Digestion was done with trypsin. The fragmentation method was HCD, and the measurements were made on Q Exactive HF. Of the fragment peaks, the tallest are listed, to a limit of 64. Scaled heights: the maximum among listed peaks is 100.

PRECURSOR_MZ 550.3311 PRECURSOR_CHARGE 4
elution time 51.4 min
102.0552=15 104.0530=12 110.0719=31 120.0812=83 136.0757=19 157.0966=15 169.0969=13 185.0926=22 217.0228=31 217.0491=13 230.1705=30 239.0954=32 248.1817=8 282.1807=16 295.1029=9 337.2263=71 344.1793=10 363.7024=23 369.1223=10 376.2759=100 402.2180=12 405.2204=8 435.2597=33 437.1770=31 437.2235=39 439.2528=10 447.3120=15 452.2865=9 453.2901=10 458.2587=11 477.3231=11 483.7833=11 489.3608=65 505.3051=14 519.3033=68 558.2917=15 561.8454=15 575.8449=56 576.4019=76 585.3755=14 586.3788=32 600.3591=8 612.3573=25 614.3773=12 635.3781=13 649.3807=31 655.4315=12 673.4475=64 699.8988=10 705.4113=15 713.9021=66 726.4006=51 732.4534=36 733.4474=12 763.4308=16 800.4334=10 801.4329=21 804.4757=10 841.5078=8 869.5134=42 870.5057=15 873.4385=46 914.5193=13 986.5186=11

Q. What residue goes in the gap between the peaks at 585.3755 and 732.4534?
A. The spacing of 147.0779 matches phenylalanine (F), whose residue mass is 147.0684.

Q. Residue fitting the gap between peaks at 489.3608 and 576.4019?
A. Here the gap is 87.0411, a match for serine (S) with its residue mass of 87.0320.

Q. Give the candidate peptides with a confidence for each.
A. {"[TMT6plex]-ELLFHPALFEVPSLK[TMT6plex]": 0.99}

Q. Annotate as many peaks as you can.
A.
ion	m/z
y_1	376.2759
imm. F	120.0812
y_3	576.4019
y_4^2	337.2263
b_7^2	519.3033
b_10^2	713.9021
y_2	489.3608
y_4	673.4475
b_8^2	575.8449
b_5	869.5134
b_4	732.4534
b_5^2	435.2597
imm. H	110.0719
b_9^2	649.3807
intact tag	230.1705
int. PS	185.0926
int. PAL	282.1807
b_11^2	763.4308
int. PS-CO	157.0966
imm. E	102.0552
int. PALFE	558.2917
b_3	585.3755
int. PA	169.0969
y_4-H2O	655.4315
b_6^2	483.7833

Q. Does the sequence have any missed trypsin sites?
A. No site was missed.

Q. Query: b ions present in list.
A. b3, b4, b5, b6, b7, b8, b9, b10 and b11.

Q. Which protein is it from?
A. Nuclear receptor-binding protein (Nrbp1, A0A8I6GAD6), residues 358 to 372.